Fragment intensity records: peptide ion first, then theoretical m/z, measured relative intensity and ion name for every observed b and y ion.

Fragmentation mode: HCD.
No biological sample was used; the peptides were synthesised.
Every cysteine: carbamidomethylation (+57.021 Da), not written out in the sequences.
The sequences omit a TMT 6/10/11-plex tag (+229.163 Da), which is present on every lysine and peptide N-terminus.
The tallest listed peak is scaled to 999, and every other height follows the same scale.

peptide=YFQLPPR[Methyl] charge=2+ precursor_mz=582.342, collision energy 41
189.135 (709) = y1;
286.187 (100) = y2;
383.240 (440) = y3;
393.234 (649) = b1;
496.324 (120) = y4;
540.302 (529) = b2;
624.383 (80) = y5;
668.361 (999) = b3;
771.451 (110) = y6;
781.445 (280) = b4

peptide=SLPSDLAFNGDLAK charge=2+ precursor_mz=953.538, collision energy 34
317.202 (729) = b1;
376.276 (470) = y1;
430.286 (999) = b2;
447.313 (270) = y2;
527.339 (20) = b3;
560.397 (589) = y3;
614.371 (50) = b4;
675.424 (60) = y4;
729.398 (609) = b5;
732.445 (170) = y5;
738.898 (50) = y12^2;
795.440 (20) = y13^2;
842.482 (140) = b6;
846.488 (160) = y6;
913.519 (160) = b7;
993.557 (160) = y7;
1060.588 (60) = b8;
1064.594 (120) = y8;
1174.631 (40) = b9;
1177.678 (200) = y9;
1231.652 (10) = b10;
1292.705 (20) = y10;
1346.679 (120) = b11;
1379.737 (20) = y11;
1459.763 (40) = b12;
1476.790 (210) = y12;
1530.800 (20) = b13;
1589.874 (10) = y13

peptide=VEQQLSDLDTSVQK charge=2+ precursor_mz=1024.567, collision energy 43
329.239 (989) = b1;
376.276 (699) = y1;
458.281 (999) = b2;
504.334 (440) = y2;
586.340 (559) = b3;
690.435 (120) = y4;
714.398 (509) = b4;
791.482 (150) = y5;
827.482 (140) = b5;
906.509 (50) = y6;
914.514 (50) = b6;
1019.593 (40) = y7;
1029.541 (210) = b7;
1134.620 (20) = y8;
1142.625 (20) = b8;
1221.652 (30) = y9;
1257.652 (80) = b9

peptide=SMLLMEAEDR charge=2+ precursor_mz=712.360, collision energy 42
175.119 (999) = y1;
290.146 (420) = y2;
317.202 (350) = b1;
419.188 (30) = y3;
448.243 (460) = b2;
490.226 (240) = y4;
561.327 (579) = b3;
619.268 (50) = y5;
674.411 (539) = b4;
750.309 (70) = y6;
805.451 (150) = b5;
863.393 (90) = y7;
934.494 (130) = b6;
976.477 (50) = y8;
1005.531 (30) = b7;
1107.517 (40) = y9;
1134.574 (10) = b8